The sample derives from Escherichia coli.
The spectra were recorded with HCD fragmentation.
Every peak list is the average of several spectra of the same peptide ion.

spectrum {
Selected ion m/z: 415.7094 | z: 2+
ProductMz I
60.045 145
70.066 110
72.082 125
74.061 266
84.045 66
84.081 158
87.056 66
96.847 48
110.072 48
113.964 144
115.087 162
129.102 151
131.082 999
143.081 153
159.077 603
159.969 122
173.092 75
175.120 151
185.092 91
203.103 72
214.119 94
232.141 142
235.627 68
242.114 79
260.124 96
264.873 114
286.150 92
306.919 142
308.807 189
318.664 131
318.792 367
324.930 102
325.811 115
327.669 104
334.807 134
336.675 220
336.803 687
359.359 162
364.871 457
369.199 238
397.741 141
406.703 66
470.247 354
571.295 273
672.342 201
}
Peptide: SATTTHGR - 0.99
Modifications: none; Chemical formula: C32H55N13O13; Explained intensity: 51%; Cleavages seen: 6 of 7; Protein: Dihydroxy-acid dehydratase (ilvD, P05791); Position in protein: 6-13; Organism: Escherichia coli
Fragment assignments:
a1 60.045
imm. T 74.061
imm. H 110.072
a2 131.082
b2 159.077
int(AT) 173.092
y1 175.120
int(TT-H2O) 185.092
int(TT) 203.103
y2 232.141
y4 2+ 235.627
b3-H2O 242.114
b3 260.124
y5 2+ 286.150
y6-H2O 2+ 327.669
y6 2+ 336.675
y3 369.199
prec-H2O 2+ 406.703
y4 470.247
y5 571.295
y6 672.342